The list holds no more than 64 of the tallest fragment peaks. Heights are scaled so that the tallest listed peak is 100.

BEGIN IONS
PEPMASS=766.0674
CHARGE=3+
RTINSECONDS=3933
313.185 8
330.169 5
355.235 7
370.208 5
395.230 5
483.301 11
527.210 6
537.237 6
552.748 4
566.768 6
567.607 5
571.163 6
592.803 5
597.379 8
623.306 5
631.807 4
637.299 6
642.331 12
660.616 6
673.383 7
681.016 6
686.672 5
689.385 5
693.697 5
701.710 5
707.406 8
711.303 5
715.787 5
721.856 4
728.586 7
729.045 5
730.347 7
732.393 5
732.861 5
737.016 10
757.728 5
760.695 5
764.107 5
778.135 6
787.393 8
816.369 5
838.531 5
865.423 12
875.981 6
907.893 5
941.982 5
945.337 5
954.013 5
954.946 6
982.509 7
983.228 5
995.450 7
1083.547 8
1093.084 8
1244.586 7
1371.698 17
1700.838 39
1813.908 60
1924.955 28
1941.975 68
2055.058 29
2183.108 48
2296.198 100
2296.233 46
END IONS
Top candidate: IGALQLQLSQLHEQC[Propionamide]SSLEK
How sure: 0.90
PTMs: propionamide on C15
Formula: C98H166N28O33S
Precursor mass error: -3.9 ppm
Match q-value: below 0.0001
Protein match: RUN and FYVE domain-containing protein 1 (RUFY1, Q96T51)
Taxon: Homo sapiens
Measured neutral mass: 2295.180 Da
Order not shown by the fragments: G2-A3, Q7-L8, S9-Q10, L11-E13, Q14-K20
Peak labels: 2296.20 (precursor); 1941.98 (y16); 1813.91 (y15); 2183.11 (y19); 1700.84 (y14); 2055.06 (y17); 1924.96 (y16-NH3); 865.42 (y7); 483.30 (b5); 707.41 (b7-NH3); 1083.55 (y19-NH3 2+); 355.24 (b4); 1244.59 (y10); 730.35 (y12 2+); 330.17 (internal-SLE); 370.21 (internal-QLQ)

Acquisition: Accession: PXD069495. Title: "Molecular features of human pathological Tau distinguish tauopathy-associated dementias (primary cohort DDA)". Sampled organism(s): Homo sapiens. The sample: material: cerebral cortex; clinical group: chronic traumatic encephalopathy; extract: sarkosyl-insoluble fraction. Protein cleavage by trypsin. For these measurements the instrument was timsTOF Pro.